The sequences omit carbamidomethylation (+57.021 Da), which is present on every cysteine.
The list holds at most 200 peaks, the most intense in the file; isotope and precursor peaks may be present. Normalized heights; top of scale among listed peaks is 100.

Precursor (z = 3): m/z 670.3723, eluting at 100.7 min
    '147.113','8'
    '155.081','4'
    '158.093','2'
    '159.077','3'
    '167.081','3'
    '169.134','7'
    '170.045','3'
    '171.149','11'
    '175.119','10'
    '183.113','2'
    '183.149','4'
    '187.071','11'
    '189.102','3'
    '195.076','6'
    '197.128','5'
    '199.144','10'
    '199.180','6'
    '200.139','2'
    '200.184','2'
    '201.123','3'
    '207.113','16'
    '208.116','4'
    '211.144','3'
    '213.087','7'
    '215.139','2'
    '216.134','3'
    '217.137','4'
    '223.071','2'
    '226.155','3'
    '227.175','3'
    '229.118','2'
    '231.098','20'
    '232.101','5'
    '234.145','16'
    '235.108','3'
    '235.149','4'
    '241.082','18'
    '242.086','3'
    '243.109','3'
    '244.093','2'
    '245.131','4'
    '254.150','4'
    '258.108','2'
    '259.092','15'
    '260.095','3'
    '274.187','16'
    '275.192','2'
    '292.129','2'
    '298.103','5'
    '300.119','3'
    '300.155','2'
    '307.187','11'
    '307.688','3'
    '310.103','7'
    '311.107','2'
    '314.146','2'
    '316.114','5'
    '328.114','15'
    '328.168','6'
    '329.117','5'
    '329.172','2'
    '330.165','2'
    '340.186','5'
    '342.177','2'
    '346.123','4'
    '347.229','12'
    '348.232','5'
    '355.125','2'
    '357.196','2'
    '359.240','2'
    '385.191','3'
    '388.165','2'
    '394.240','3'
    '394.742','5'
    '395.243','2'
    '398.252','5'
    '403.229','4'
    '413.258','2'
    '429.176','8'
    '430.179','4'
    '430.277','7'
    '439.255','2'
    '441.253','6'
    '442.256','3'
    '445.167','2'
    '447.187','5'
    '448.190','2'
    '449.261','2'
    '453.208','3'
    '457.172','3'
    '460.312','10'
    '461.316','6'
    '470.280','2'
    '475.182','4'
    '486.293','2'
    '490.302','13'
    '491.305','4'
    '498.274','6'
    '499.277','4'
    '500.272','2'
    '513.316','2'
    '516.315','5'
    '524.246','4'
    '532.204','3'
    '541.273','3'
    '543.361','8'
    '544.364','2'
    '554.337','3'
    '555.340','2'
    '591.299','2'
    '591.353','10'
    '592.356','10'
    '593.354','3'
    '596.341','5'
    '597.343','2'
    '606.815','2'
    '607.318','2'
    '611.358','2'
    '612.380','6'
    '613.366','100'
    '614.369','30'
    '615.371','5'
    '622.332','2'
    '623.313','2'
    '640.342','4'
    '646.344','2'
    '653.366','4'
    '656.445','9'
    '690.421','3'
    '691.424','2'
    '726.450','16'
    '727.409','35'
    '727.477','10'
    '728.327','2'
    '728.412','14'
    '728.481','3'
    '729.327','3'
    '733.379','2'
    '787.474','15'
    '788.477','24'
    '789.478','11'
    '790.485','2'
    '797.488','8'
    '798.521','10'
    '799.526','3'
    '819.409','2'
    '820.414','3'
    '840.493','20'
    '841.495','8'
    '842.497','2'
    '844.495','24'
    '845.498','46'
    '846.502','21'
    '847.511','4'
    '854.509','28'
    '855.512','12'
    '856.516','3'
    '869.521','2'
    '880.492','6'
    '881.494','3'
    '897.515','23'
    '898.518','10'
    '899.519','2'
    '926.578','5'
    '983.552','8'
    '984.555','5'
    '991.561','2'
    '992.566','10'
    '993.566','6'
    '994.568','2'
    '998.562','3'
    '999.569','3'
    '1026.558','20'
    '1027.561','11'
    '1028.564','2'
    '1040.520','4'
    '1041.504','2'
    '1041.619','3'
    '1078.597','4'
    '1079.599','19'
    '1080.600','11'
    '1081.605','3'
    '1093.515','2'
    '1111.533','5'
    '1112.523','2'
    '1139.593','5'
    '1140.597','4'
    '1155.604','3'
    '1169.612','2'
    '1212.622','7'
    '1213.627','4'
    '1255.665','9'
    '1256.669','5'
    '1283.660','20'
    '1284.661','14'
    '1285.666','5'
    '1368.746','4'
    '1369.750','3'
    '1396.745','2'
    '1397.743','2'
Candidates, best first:
1. RLQTLDLGEEGAIPLEVR 0.99
Elemental formula: C87H149N25O29
Calculated mass: 2008.0953 Da
Intensity explained: 42%
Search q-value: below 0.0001
Taxon: Dicentrarchus labrax
Measured neutral mass: 2008.095 Da
Annotated peaks: y1-NH3+ at 158.09, y1+ at 175.12, internal-EGA at 258.11, y2+ at 274.19, y2+ 13C at 275.19, internal-GEE-H2O at 298.10, internal-LGE at 300.16, y5++ at 307.19, y5++ 13C at 307.69, internal-GEE at 316.11, internal-TLD at 330.17, internal-PLE at 340.19, b3+ at 398.25, y3+ at 403.23, internal-PLEV at 439.26, b8++ at 449.26, y4+ at 516.32, y5-NH3+ at 596.34, y5-NH3+ 13C at 597.34, b11++ at 606.82, b11++ 13C at 607.32, b5+ at 612.38, y5+ at 613.37, y5+ 13C at 614.37, y5+ 13C2 at 615.37, y6+ at 726.45, b6+ at 727.41, b6+ 13C at 728.41, y7+ at 797.49, b7+ at 840.49, b7+ 13C at 841.50, b7+ 13C2 at 842.50, y8+ at 854.51, y8+ 13C at 855.51, y8+ 13C2 at 856.52, a8+ at 869.52, b8-NH3+ at 880.49, b8-NH3+ 13C at 881.49, b8+ at 897.52, b8+ 13C at 898.52, b8+ 13C2 at 899.52, y9+ at 983.55, y9+ 13C at 984.56, a9+ at 998.56, a9+ 13C at 999.57, b9+ at 1026.56, b9+ 13C at 1027.56, b9+ 13C2 at 1028.56, b10+ at 1155.60, y11+ at 1169.61, b11+ at 1212.62, b11+ 13C at 1213.63, a12+ at 1255.67, a12+ 13C at 1256.67, b12+ at 1283.66, b12+ 13C at 1284.66, b12+ 13C2 at 1285.67, a13+ at 1368.75, a13+ 13C at 1369.75, b13+ at 1396.75, b13+ 13C at 1397.74
Probably mixed in: EESFGPVMIISK/2 at m/z 668.84, with y1+ at 147.11, y2+ at 234.15, b2+ at 259.09, b3+ at 346.12, y3+ at 347.23, y4+ at 460.31, y5+ at 591.35, y6+ at 690.42, y7+ at 787.47, y8+ at 844.50, y9+ at 991.56, y10+ at 1078.60

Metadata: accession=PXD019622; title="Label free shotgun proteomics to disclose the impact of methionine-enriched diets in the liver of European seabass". Sample source (organism): Dicentrarchus labrax. Sample details: material: liver; time: 85 days of feeding. The peptides come from proteins digested with trypsin. Note that the instrument was Q Exactive.